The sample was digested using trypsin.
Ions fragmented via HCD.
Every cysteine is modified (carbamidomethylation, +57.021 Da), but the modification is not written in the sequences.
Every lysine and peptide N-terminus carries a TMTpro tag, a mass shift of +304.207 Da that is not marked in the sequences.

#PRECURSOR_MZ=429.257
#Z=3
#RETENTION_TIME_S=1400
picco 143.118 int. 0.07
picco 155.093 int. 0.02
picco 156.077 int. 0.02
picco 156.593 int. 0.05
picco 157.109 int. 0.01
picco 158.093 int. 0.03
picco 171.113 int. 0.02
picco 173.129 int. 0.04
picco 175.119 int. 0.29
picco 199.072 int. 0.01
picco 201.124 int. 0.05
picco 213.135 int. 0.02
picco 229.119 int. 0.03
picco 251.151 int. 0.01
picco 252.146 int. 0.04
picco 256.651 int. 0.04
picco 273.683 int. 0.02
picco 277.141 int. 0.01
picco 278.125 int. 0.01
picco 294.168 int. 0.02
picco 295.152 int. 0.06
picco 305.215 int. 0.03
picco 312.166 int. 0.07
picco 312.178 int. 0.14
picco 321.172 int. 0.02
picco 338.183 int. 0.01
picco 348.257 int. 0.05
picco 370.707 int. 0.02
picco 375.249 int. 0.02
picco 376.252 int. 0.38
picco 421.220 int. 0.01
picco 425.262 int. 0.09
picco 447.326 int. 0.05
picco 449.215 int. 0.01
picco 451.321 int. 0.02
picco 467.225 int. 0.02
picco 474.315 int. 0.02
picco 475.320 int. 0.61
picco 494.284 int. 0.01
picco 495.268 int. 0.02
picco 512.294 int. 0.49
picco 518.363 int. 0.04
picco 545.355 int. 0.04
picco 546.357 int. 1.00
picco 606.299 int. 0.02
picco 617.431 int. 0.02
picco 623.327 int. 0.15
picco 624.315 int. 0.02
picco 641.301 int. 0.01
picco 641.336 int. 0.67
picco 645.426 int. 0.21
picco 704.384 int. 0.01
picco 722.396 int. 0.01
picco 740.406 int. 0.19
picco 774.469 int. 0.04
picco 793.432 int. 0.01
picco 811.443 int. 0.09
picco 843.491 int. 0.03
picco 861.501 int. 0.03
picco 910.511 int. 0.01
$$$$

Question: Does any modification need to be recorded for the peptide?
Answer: No modification to report.

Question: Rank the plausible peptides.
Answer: AVAVESIHR
Est. probability: 99%

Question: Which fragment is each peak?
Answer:
mz,ion
143.118,int VA-28
156.593,y_2^2
157.109,y_1-18
158.093,y_1-17
171.113,int VA
173.129,int SI-28
175.119,y_1
201.124,int SI
213.135,y_3^2
229.119,int VE
251.151,int IH
256.651,y_4^2
294.168,y_2-18
295.152,y_2-17
305.215,cleaved tag
312.166,y_5-18^2
312.178,y_2
321.172,y_5^2
338.183,int SIH
348.257,a_1
370.707,y_6^2
376.252,b_1
425.262,y_3
447.326,a_2
467.225,int ESIH
475.320,b_2
494.284,y_4-18
495.268,y_4-17
512.294,y_4
518.363,a_3
546.357,b_3
617.431,a_4
623.327,y_5-18
624.315,y_5-17
641.336,y_5
645.426,b_4
722.396,y_6-18
740.406,y_6
774.469,b_5
793.432,y_7-18
811.443,y_7
843.491,b_6-18
861.501,b_6
910.511,y_8

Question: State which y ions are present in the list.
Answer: y1, y2, y3, y4, y5, y6, y7 and y8.

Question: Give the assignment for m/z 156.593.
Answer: For m/z 156.593, the assignment is y_2^2: the last 2 residues (HR), charge 2+.